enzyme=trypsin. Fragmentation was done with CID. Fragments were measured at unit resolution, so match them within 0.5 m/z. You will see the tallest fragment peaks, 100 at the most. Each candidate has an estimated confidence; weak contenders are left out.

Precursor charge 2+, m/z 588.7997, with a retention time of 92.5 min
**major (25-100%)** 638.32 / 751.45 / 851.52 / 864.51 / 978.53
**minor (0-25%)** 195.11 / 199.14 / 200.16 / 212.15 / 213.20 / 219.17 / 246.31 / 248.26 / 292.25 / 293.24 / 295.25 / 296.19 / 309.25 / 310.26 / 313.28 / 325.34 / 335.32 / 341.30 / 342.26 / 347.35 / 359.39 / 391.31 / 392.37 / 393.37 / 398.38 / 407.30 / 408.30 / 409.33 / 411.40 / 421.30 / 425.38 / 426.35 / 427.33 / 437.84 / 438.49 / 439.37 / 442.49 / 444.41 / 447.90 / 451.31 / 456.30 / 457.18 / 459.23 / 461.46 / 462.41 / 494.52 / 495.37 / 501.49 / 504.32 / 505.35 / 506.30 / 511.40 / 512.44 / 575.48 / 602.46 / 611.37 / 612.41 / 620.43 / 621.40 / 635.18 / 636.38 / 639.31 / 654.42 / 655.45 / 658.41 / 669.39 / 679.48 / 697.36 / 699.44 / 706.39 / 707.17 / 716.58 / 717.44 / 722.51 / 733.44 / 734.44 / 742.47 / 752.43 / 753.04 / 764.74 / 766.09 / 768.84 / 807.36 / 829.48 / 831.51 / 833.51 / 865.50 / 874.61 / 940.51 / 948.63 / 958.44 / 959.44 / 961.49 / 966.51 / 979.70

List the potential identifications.
TPNLLDMGSTK
Match probability: 99%

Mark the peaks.
ion	m/z
y2	248.26
y3	335.32
y4	392.37
y6	638.32
y7	751.45
y8	864.51
y9	978.53
b2	199.14
b3	313.28
b4	426.35
b6	654.42
y5-H2O	505.35
y7-H2O	733.44
y9-NH3	961.49
b3-H2O	295.25
b4-H2O	408.30
b4-NH3	409.33
b6-H2O	636.38
a4	398.38
b4 isotope	427.33
y6 isotope	639.31
b6 isotope	655.45
y7 isotope	752.43
y8 isotope	865.50
y9 isotope	979.70

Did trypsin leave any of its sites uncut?
Missed sites: 0.

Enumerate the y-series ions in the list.
y2, y3, y4, y6, y7, y8 and y9.

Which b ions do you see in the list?
b2, b3, b4 and b6.